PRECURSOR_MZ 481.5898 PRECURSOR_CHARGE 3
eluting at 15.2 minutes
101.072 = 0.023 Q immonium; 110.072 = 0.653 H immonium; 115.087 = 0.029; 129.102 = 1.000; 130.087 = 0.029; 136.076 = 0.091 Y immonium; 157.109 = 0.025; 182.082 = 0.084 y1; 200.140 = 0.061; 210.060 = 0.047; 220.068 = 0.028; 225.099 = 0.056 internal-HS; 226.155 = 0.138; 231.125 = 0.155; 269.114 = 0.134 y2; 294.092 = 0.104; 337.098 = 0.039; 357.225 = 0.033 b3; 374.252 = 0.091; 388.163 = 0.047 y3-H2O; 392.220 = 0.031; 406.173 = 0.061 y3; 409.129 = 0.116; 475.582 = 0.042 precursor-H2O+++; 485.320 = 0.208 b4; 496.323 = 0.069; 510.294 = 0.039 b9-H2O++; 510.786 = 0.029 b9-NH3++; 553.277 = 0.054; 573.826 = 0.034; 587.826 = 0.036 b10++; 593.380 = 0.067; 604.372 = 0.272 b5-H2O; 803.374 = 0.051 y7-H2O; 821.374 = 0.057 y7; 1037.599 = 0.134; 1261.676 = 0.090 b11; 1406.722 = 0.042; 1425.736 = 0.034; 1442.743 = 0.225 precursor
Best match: RVTKHSTVQHSY
Conf.: 99%
Other candidates: -
Mods: none | Chemical formula: C62H99N21O19 | Calculated mass: 1441.7426 Da | Precursor mass error: +3.4 ppm | Share of listed intensity explained: 49% | Bond coverage: 6 of 11 | Order taken from the database: R1-T3, S6-Q9

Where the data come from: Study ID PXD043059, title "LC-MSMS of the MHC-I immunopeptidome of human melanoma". Biological source: Homo sapiens. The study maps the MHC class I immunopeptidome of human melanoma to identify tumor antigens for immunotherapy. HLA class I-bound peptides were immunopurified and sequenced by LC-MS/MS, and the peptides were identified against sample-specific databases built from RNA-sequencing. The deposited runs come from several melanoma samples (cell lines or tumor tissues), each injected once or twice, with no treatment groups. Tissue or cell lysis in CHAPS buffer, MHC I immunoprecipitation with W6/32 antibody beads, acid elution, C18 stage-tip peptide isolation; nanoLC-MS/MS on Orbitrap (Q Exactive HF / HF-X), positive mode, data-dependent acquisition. No protease was added before measurement.